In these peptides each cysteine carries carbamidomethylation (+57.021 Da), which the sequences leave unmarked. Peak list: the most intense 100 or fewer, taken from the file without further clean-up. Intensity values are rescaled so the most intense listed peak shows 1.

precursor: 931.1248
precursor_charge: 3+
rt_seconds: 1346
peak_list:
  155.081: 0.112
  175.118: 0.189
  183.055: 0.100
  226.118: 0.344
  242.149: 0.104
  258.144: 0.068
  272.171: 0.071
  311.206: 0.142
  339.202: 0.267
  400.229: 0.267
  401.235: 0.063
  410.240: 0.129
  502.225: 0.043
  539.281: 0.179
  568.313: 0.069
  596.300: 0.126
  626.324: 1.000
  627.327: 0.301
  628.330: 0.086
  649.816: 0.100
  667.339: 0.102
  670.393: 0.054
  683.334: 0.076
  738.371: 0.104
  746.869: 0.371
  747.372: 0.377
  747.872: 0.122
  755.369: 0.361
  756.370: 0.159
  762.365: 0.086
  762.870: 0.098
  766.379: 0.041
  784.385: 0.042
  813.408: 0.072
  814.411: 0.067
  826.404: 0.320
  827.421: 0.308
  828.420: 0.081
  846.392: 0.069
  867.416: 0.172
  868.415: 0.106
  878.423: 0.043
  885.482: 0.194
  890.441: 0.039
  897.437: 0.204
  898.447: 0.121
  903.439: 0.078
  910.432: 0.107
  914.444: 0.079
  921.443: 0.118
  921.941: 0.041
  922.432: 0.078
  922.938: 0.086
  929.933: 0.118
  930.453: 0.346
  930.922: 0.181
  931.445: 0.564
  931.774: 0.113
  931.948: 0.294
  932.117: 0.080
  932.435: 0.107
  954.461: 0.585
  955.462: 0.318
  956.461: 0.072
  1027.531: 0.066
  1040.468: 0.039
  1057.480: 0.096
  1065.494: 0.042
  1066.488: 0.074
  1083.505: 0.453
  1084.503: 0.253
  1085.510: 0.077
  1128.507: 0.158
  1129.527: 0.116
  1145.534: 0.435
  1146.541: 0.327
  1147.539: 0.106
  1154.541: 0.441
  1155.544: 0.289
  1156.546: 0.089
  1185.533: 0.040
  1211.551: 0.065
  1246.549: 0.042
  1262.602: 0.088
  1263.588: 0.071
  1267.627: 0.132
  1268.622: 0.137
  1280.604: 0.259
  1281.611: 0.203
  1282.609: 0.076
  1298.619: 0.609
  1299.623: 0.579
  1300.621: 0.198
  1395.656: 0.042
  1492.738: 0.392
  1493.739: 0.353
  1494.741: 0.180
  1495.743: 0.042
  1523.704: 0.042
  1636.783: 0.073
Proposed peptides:
1. LGPASAADTGSEAK[+43.0058]PGALAEGAAEPEPQR (0.99)
Chemical formula: C116H187N35O45; Precursor mass error: +3.8 ppm; Explained intensity: 56%; Bond coverage: 18 of 28; Source protein: Telomeric repeat-binding factor 2-interacting protein 1 (TERF2IP, Q9NYB0); Organism: Homo sapiens; Measured neutral mass: 2790.353 Da; Order not fixed by the main ion series: L1-P3, S5-A7, G10-E12, P15-A17, P25-E26, P27-Q28
Fragment annotation:
155.081	internal GP
175.118	y1
226.118	internal PQ
242.149	internal GAL
311.206	a4
339.202	b4
400.229	y3
401.235	y3 isotope
410.240	internal PGALA
539.281	internal PGALAE
568.313	b7
626.324	y5
627.327	y5 isotope
628.330	y5 2nd isotope
683.334	b8
746.869	y15^2+
747.372	y15^2+ isotope
747.872	y15^2+ 2nd isotope
755.369	y6
756.370	y6 isotope
762.870	b17^2+
766.379	b9-18
784.385	b9
826.404	y7
897.437	y8
898.447	y8 isotope
910.432	b11-18
954.461	y9
955.462	y9 isotope
956.461	y9 2nd isotope
1057.480	b12
1065.494	y10-18
1066.488	y10-17
1083.505	y10
1084.503	y10 isotope
1085.510	y10 2nd isotope
1128.507	b13
1154.541	y11
1155.544	y11 isotope
1156.546	y11 2nd isotope
1262.602	y26^2+
1267.627	y12
1268.622	y12 isotope
1492.738	y15
1493.739	y15 isotope
1494.741	y15 2nd isotope
1495.743	y15 3rd isotope

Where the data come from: The sample material stems from Homo sapiens. The sample: run type: fraction series; strain: Jurkat; material: cell lysate; extract: ubiquitinated peptides (COFRADIC enrichment); method: Q Exactive. Digest: trypsin. The experiment used HCD for fragmentation.